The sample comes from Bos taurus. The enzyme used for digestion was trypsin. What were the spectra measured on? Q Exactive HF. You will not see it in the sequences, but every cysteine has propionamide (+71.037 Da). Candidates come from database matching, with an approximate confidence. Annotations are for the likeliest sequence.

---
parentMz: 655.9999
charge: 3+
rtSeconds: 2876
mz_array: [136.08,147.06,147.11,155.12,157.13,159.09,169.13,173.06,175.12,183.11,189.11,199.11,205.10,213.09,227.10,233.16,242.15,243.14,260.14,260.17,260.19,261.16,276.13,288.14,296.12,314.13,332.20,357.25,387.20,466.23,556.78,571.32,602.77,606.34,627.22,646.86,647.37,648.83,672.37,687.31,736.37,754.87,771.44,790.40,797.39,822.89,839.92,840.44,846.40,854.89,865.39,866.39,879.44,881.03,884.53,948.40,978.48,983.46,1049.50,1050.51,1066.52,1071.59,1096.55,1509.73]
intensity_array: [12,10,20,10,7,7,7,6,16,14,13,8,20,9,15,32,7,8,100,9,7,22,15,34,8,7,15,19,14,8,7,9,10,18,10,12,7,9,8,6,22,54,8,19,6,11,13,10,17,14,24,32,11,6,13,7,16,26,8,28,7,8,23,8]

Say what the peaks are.
147.06: a1, 147.11: y1, 260.14: a2, 260.19: y2, 288.14: b2, 296.12: PDT-H2O internal, 314.13: PDT internal, 357.25: y3, 387.20: b3, 648.83: y11++, 672.37: y6, 754.87: y13++, 790.40: y14++, 839.92: y15++, 846.40: y7, 983.46: y8, 1096.55: y9

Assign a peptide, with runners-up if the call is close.
CIVAPDTVIHCEGEPIK - 99%